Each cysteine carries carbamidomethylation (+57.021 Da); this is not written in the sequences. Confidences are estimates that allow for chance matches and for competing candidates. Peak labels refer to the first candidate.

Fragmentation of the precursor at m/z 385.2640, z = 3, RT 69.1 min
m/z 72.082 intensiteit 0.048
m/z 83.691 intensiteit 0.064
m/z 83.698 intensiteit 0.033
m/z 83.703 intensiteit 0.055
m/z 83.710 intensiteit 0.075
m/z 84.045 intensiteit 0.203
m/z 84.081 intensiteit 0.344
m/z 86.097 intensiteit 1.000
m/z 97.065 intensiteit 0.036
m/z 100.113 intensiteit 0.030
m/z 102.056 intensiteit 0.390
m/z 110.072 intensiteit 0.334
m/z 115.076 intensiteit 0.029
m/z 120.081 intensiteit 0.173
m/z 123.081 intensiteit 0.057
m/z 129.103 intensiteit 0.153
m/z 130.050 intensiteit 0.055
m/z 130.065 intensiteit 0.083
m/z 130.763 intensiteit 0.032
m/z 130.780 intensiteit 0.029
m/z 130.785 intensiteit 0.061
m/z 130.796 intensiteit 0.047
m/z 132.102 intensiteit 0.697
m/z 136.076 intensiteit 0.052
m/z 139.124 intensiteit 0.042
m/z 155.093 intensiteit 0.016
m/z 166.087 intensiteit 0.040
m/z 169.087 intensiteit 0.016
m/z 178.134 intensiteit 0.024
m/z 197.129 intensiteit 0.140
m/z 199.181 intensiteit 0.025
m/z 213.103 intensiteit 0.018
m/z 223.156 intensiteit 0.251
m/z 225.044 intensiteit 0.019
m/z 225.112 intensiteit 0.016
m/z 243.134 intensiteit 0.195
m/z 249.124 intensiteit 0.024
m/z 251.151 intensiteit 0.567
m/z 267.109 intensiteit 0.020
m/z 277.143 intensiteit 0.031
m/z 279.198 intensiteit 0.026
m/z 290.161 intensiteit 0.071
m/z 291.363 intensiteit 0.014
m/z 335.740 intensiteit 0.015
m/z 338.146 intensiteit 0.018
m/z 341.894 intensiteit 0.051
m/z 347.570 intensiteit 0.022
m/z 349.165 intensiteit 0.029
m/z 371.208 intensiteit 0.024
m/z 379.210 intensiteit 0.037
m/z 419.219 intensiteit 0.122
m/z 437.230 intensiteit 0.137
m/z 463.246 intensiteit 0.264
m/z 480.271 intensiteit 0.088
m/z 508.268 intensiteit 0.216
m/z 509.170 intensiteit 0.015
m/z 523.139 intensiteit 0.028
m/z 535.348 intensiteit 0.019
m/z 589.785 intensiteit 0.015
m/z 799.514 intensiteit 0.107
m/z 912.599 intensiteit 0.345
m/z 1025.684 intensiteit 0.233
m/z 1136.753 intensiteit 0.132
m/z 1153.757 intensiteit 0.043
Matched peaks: 132.102 [y1 +L], 279.198 [y4^2 +IRR], 335.740 [y5^2 +L], 799.514 [y6 +E], 912.599 [y7 +L], 1025.684 [y8 +L], 84.045 [imm. E-H2O], 84.081 [imm. K-NH3], 86.097 [imm. L/I], 102.056 [imm. E]
Match: KLLELIRRL, 0.99
Molecular formula: C53H100N16O12
Theoretical neutral mass: 1152.7707 Da
Mass error: -0.4 ppm
Explained intensity: 44%
Backbone bonds with an ion: 6 of 8
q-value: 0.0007
Residues whose order the peaks leave open: I6-R8

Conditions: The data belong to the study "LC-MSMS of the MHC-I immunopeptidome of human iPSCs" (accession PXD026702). The material is from Homo sapiens. The study profiles MHC class I-presented peptides of human induced pluripotent stem cells to find pluripotency-associated peptides that could serve as shared tumor-specific antigens. Three iPSC lines were analysed either untreated or after interferon gamma treatment to raise MHC-I levels, each in two technical injections. No protease was used to prepare these peptides. Instrument used: Q Exactive HF.